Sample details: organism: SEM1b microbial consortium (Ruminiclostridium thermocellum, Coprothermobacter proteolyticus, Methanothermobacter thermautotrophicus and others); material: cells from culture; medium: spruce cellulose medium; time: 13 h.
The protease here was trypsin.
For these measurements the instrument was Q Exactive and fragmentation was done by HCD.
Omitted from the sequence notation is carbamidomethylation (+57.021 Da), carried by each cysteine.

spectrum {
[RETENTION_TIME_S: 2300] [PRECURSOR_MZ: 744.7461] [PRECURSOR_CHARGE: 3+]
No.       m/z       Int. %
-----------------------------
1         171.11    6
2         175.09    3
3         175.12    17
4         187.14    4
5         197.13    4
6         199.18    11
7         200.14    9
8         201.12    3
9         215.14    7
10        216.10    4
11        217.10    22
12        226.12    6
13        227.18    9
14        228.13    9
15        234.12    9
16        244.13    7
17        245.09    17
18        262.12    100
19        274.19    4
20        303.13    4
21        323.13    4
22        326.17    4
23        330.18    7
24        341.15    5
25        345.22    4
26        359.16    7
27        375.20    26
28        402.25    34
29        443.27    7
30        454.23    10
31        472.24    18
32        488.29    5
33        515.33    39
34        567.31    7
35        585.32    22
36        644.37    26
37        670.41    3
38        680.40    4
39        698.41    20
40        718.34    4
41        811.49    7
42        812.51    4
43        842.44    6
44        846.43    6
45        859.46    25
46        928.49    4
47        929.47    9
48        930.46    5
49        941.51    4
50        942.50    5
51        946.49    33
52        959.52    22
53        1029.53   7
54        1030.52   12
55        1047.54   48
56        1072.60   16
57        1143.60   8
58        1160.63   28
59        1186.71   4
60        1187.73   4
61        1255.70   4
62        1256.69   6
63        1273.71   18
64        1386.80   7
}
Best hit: FNIIDDKIIITSNTEIGAVR (0.99)
Mods: none
Elemental formula: C99H166N26O32
Theoretical neutral mass: 2231.2161 Da
Share of listed intensity explained: 81%
Taxon: Acetivibrio thermocellus
Residues the ladder does not order: F1-N2, N13-T14
Annotation: 175.12 y1, 274.19 y2, 345.22 y3, 402.25 y4, 515.33 y5, 644.37 y6, 859.46 y8, 946.49 y9, 1047.54 y10, 1160.63 y11, 1273.71 y12, 1386.80 y13, 262.12 b2, 375.20 b3, 488.29 b4, 718.34 b6, 846.43 b7, 959.52 b8, 1072.60 b9, 842.44 y8-NH3, 928.49 y9-H2O, 929.47 y9-NH3, 1029.53 y10-H2O, 1030.52 y10-NH3, 1143.60 y11-NH3, 1255.70 y12-H2O, 1256.69 y12-NH3, 245.09 b2-NH3, 941.51 b8-H2O, 942.50 b8-NH3, 234.12 a2, 171.11 int(IG), 187.14 int(IT-CO), 197.13 int(IT-H2O), 199.18 int(II-CO), 200.14 int(NI-CO), 215.14 int(IT), 216.10 int(NT), 227.18 int(II), 228.13 int(NI), 244.13 int(DK), 303.13 int(TSN), 359.16 int(DDK), 472.24 int(IDDK)